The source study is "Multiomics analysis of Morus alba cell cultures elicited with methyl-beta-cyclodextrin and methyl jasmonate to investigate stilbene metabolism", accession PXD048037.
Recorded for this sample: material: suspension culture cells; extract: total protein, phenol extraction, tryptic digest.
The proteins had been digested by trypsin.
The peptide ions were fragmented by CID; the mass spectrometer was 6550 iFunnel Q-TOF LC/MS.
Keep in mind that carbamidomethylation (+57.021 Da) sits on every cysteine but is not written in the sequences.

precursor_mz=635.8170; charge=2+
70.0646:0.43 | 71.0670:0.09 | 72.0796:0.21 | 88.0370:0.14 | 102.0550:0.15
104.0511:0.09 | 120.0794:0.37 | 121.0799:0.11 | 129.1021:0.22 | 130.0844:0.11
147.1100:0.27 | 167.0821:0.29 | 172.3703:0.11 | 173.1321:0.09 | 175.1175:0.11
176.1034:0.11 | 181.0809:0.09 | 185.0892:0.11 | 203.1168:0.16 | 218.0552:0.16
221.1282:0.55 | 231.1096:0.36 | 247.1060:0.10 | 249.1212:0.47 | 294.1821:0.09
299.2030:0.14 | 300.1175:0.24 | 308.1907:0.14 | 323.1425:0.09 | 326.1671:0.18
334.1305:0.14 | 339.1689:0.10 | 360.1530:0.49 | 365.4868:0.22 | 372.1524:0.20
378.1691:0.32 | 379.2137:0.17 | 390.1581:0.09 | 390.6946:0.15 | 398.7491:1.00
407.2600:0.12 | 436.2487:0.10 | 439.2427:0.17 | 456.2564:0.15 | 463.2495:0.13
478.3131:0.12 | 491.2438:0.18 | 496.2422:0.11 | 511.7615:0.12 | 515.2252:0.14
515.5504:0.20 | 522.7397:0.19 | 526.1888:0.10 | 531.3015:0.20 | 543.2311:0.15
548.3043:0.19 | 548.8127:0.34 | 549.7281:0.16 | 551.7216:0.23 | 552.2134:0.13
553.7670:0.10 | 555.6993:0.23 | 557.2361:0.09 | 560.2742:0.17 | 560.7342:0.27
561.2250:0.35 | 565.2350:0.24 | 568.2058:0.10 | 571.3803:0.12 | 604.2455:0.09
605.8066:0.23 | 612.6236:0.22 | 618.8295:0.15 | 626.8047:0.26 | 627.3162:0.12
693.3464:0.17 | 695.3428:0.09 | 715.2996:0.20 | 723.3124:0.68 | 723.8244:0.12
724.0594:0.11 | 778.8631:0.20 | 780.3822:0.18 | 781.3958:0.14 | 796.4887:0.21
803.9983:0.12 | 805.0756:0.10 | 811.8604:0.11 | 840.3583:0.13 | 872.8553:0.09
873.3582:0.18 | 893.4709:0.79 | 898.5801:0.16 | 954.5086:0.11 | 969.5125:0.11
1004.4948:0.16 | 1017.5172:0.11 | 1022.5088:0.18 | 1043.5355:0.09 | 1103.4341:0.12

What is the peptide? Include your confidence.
{"FTELSGNDIFK": "99%"}

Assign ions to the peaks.
102.0550 (imm. E) | 120.0794 (imm. F) | 129.1021 (y1-H2O) | 130.0844 (y1-NH3) | 147.1100 (y1) | 221.1282 (a2) | 231.1096 (b2-H2O) | 249.1212 (b2) | 294.1821 (y2) | 360.1530 (b3-H2O) | 378.1691 (b3) | 390.6946 (y7²⁺) | 407.2600 (y3) | 463.2495 (a4) | 491.2438 (b4) | 511.7615 (y9²⁺) | 553.7670 (y10-NH3²⁺) | 560.2742 (b5-H2O) | 626.8047 (precursor-H2O²⁺) | 627.3162 (precursor-NH3²⁺) | 693.3464 (y6) | 780.3822 (y7) | 893.4709 (y8) | 1004.4948 (y9-H2O) | 1022.5088 (y9)

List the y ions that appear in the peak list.
y1, y2, y3, y6, y7, y8 and y9.

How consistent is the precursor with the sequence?
The m/z calculates to 635.8193, so the error is -3.7 ppm.